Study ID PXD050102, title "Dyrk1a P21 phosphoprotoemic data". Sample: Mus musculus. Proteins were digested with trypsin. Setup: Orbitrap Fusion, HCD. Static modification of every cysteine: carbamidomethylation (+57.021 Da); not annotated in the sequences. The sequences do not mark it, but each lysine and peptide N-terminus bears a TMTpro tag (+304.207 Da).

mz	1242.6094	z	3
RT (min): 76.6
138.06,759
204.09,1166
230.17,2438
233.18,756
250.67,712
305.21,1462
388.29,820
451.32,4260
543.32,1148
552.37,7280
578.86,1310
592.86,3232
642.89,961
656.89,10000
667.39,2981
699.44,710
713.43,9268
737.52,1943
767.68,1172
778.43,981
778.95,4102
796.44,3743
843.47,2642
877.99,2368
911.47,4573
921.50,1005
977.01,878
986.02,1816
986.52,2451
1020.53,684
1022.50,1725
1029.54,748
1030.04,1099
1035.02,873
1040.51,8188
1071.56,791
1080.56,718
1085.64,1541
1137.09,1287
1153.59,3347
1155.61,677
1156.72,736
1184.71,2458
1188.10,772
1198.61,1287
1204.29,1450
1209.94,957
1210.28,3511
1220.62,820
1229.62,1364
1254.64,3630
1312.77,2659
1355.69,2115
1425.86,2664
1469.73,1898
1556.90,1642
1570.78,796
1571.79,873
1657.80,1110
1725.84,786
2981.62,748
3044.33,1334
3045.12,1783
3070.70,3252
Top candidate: KSSSSVQLMES(+79.97)SESTNTTIEDEDTK [0.95]
Formula: C132[13C]21H257N32[15N]6O63PS; Theoretical neutral mass: 3724.8060 Da; Mass error: +0.1 ppm; Explained intensity: 79%; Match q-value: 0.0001; Source protein: Isoform Alpha KAP of Calcium/calmodulin-dependent protein kinase type II subunit alpha (Camk2a, P11798-2); Precursor neutral mass: 3724.806 Da; Residues the ladder does not order: S11-E13
Annotation: 451.32 y1, 552.37 y2, 667.39 y3, 796.44 y4, 911.47 y5, 1040.51 y6, 1153.59 y7, 1254.64 y8, 1355.69 y9, 1469.73 y10, 1570.78 y11, 1657.80 y12, 737.52 b1, 1085.64 b5, 543.32 b5²⁺, 1184.71 b6, 592.86 b6²⁺, 1312.77 b7, 656.89 b7²⁺, 1425.86 b8, 713.43 b8²⁺, 1556.90 b9, 778.95 b9²⁺, 843.47 b10²⁺, 1035.02 b13²⁺, 778.43 y4-H2O, 1022.50 y6-H2O, 877.99 b11-H3PO4²⁺, 921.50 b12-H3PO4²⁺, 986.02 b13-H3PO4²⁺, 1029.54 b14-H3PO4²⁺, 1137.09 b16-H3PO4²⁺, 1156.72 a6, 1209.94 precursor-H3PO4³⁺, 305.21 intact tag, 986.52 b13-H3PO4²⁺ isotope, 1210.28 precursor-H3PO4³⁺ isotope, 1571.79 y11 isotope